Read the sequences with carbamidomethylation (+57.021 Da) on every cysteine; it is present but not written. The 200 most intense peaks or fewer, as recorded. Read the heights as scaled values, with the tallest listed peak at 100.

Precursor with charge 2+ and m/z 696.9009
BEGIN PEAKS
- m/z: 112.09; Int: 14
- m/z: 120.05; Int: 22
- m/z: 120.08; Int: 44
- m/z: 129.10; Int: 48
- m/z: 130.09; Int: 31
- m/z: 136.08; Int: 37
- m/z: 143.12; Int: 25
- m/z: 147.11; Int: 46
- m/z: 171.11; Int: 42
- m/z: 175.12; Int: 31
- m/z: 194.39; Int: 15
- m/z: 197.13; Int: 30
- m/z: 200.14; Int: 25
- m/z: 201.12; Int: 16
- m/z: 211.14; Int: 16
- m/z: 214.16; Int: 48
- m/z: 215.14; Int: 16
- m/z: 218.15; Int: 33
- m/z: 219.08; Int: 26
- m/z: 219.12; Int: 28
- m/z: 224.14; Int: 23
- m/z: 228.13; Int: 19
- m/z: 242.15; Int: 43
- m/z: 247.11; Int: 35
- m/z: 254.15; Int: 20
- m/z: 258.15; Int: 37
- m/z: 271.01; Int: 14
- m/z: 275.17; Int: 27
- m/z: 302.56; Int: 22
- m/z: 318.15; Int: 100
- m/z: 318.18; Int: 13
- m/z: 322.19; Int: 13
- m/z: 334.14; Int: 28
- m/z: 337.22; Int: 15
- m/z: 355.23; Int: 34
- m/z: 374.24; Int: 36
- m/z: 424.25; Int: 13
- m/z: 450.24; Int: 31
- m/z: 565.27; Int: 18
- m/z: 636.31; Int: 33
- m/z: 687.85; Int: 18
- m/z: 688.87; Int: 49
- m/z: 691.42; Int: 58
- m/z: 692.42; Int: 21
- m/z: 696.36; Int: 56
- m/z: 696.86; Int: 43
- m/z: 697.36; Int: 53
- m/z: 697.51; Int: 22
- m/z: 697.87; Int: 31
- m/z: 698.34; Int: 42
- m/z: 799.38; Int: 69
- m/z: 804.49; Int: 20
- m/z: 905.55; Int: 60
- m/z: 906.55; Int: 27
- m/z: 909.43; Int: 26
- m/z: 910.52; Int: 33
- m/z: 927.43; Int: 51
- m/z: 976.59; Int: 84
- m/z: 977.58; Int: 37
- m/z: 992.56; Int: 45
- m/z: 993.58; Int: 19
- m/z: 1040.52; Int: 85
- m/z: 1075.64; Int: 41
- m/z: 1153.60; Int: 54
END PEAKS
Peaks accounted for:
y1	147.11
y2	275.17
y3	374.24
y6	691.42
y8	905.55
y9	976.59
b2	171.11
b3	318.15
y1-H2O	129.10
y1-NH3	130.09
y2-NH3	258.15
b3-CH4SO	254.15
b5-CH4SO	424.25
a2	143.12
internal IGF	318.18
F immonium	120.08
y6 isotope	692.42
y8 isotope	906.55
Assignment: VAM(ox)VATIGFLVQK, 99%
Backbone bonds with an ion: 8 of 12
Source protein: Chlorophyll a-b binding protein, chloroplastic (CAUS1442_LOCUS3240, A0A7R9WPK7)
Position in protein: 85-97
Neutral mass: 1391.787 Da

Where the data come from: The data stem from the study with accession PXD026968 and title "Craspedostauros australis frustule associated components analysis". Organism of origin: Craspedostauros australis. Recorded for this sample: material: frustule (cell wall) extract. The sample was digested using trypsin. Source instrument: Q Exactive HF.